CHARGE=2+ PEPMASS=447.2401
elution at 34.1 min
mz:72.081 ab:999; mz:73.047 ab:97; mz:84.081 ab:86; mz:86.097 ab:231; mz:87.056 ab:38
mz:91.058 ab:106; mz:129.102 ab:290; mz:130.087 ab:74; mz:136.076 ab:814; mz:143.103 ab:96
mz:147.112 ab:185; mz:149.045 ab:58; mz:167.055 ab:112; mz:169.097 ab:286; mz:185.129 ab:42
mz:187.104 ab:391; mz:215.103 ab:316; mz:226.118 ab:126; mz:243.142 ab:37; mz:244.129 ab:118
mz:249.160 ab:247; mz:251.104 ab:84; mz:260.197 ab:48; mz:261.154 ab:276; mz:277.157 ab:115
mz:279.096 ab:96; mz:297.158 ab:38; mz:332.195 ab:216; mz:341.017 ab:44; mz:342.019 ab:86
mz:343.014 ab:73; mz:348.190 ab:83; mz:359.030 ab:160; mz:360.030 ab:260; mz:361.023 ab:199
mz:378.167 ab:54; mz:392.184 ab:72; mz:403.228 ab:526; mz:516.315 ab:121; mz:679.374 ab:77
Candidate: VDYIAANK
Posterior probability: 99%
Modified residues: none | Theoretical neutral mass: 892.4654 Da | Precursor mass error: +0.2 ppm | Bond coverage: 6 of 7 | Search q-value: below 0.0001 | Taxon: Streptococcus pneumoniae | Measured neutral mass: 892.466 Da
Fragment ions:
72.081,immonium V
84.081,immonium K-17
86.097,immonium L/I
87.056,immonium N
129.102,y1-18
130.087,y1-17
136.076,immonium Y
147.112,y1
185.129,internal IA
187.104,a2
215.103,b2
244.129,y2-17
249.160,internal YI-28
251.104,internal DY-28
261.154,y2
277.157,internal YI
279.096,internal DY
332.195,y3
348.190,internal YIA
378.167,b3
392.184,internal DYI
403.228,y4
516.315,y5
679.374,y6

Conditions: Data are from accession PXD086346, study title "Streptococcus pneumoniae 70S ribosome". Sample from Streptococcus pneumoniae TIGR4. Experimental condition: strain: TIGR4; material: purified 70S ribosome; genotype: wild type; extract: in-gel trypsin digest, three gel slices. Protease: trypsin. Instrument used: Q Exactive HF.